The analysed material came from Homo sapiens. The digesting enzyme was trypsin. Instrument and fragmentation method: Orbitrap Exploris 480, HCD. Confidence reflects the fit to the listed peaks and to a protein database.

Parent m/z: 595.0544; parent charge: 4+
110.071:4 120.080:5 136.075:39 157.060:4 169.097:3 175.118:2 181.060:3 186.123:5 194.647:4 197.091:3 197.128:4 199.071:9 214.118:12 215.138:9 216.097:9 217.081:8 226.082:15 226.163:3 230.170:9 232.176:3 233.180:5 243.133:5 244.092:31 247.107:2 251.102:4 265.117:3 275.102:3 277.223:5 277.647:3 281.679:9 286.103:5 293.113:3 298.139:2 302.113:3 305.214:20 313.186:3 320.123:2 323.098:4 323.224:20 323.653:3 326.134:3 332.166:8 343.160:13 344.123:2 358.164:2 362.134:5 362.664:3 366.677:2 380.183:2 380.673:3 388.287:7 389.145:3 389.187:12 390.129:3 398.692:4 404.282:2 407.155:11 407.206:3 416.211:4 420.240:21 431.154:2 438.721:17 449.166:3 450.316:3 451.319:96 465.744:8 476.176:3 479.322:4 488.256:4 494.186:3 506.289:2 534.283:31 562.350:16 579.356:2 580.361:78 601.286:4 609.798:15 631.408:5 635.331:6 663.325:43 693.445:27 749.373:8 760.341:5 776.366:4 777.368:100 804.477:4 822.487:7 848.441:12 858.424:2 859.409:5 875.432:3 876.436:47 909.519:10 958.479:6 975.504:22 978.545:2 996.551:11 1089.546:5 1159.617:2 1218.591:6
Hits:
* [TMTpro]-DNENVVNEYSSELEK[TMTpro]	99%
Modifications: a TMTpro tag on the N-terminus and a TMTpro tag on K15 | Calculated mass: 2376.1942 Da | Mass error: -2.4 ppm | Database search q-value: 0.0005 | Source protein: Fibrinogen beta chain (FGB, P02675) | Location: 164-178
Matched peaks:
451.319,y1
226.163,y1(2+)
580.361,y2
693.445,y3
822.487,y4
909.519,y5
996.551,y6
1159.617,y7
420.240,b1
534.283,b2
663.325,b3
777.368,b4
876.436,b5
975.504,b6
1089.546,b7
1218.591,b8
562.350,y2-18
281.679,y2-18(2+)
804.477,y4-18
978.545,y6-18
760.341,b4-17
858.424,b5-18
859.409,b5-17
958.479,b6-17
506.289,a2
635.331,a3
749.373,a4
848.441,a5
186.123,internal-NV-28
199.071,internal-SE-18
214.118,internal-NV
215.138,internal-EL-28
216.097,internal-NE-28
217.081,internal-SE
226.082,internal-NE-18
243.133,internal-EL
244.092,internal-NE
251.102,internal-YS
265.117,internal-EY-28
275.102,internal-EY-18
293.113,internal-EY
313.186,internal-NVV
343.160,internal-ENV
389.145,internal-NEY-18
407.155,internal-NEY
494.186,internal-NEYS
136.075,Imm-Y
305.214,cleaved tag